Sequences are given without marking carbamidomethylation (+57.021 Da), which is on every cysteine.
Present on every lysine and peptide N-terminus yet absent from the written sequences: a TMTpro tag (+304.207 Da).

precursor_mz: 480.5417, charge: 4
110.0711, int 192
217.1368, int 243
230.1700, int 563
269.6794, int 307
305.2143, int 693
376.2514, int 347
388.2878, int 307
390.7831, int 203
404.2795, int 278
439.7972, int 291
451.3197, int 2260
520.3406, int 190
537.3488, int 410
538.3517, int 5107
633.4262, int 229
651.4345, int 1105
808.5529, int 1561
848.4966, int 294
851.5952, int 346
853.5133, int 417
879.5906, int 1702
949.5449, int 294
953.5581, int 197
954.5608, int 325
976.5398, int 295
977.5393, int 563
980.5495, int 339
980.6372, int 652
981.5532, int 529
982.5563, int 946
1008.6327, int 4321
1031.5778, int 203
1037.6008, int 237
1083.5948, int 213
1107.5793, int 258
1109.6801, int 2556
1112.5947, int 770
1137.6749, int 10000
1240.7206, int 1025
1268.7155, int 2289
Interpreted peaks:
m/z 1137.6749: b5
m/z 538.3517: y2
m/z 1008.6327: b4
m/z 1109.6801: a5
m/z 1268.7155: b6
m/z 451.3197: y1
m/z 879.5906: b3
m/z 808.5529: b2
m/z 651.4345: y3
m/z 1240.7206: a6
m/z 305.2143: tag ion
m/z 980.6372: a4
m/z 376.2514: b1
m/z 851.5952: a3
m/z 269.6794: y2++
m/z 633.4262: y3-H2O
m/z 520.3406: y2-H2O
Potential peptides:
  AKAEEMLSK 0.99
Modified residues: only the fixed ones | Calculated mass: 1918.1379 Da | Error: -0.1 ppm | Intensity explained: 81% | Bonds covered: 8 of 8 | Precursor neutral mass: 1918.138 Da

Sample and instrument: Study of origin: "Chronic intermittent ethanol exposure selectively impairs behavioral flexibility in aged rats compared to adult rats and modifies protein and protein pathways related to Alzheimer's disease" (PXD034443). Sample: Rattus norvegicus. Recorded for this sample: material: hippocampus; time: young adult (8 weeks old at start); tmt mix: ethanol gavage and water gavage rats; fraction: 8. Digestion enzyme: trypsin. Note that the instrument was Q Exactive HF.